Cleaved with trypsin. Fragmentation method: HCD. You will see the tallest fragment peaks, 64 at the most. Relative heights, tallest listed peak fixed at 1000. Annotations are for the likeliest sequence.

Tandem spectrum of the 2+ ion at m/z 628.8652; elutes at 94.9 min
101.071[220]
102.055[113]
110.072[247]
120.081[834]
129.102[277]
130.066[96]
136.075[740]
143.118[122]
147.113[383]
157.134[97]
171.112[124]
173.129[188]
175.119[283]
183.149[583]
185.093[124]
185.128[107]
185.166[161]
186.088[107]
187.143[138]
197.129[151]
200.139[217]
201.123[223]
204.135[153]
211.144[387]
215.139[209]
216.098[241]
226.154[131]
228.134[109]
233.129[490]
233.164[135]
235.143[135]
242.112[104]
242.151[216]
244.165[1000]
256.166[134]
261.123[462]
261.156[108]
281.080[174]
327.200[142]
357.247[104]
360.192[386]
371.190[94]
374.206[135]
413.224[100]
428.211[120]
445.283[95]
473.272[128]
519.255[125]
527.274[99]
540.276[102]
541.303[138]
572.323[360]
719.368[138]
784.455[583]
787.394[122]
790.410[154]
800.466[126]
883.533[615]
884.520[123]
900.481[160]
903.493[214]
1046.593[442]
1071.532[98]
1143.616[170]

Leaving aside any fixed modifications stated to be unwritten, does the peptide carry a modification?
None to report.

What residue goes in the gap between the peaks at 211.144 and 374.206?
Observed 163.062, residue mass 163.063, matched to tyrosine (Y).

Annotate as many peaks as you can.
102.055	Imm-E
129.102	y1-18
136.075	Imm-Y
147.113	y1
183.149	a2
211.144	b2
226.154	y2-18
244.165	y2
327.200	int VLN
357.247	y3
360.192	int PYV
374.206	b3
428.211	int LNAE
445.283	a4
473.272	b4
572.323	y10^2
784.455	y7
883.533	y8
900.481	b8
1046.593	y9

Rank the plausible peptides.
{"LPYVLNAEIPK": "99%"}

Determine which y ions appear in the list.
y1, y2, y3, y7, y8, y9 and y10.

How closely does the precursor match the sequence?
Calculated m/z: 628.8661; error: -1.4 ppm.

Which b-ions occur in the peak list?
b2, b3, b4 and b8.